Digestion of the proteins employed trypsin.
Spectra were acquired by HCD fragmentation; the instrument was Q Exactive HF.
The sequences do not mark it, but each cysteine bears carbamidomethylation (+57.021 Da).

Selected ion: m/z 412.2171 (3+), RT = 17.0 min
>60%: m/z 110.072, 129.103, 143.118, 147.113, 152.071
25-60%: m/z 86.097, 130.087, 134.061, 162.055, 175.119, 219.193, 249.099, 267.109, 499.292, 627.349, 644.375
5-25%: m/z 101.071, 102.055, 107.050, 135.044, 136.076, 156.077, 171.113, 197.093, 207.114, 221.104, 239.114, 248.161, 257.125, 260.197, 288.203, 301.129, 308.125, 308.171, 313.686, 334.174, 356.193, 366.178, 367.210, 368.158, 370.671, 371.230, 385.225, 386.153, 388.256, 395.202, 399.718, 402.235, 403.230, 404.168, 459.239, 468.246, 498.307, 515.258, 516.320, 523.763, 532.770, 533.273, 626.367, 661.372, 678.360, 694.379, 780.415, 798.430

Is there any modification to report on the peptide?
No.

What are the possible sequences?
AVEHHYLHTK
Confidence in the match: 0.99
Other candidates: none

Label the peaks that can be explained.
ion	m/z
imm L/I	86.097
imm E	102.055
imm H	110.072
y1-18	129.103
y1-17	130.087
imm Y	136.076
a2	143.118
y1	147.113
b2	171.113
y2	248.161
int. VEH	366.178
y3-18	367.210
y3	385.225
y6^2	399.718
int. EHH	404.168
y7-18^2	459.239
y7^2	468.246
y4	498.307
y8-18^2	523.763
y8^2	532.770
y8^2 M+1	533.273
y5	661.372
y6-18	780.415
y6	798.430

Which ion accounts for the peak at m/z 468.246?
For m/z 468.246, the assignment is y7^2: the last 7 residues (HHYLHTK), charge 2+.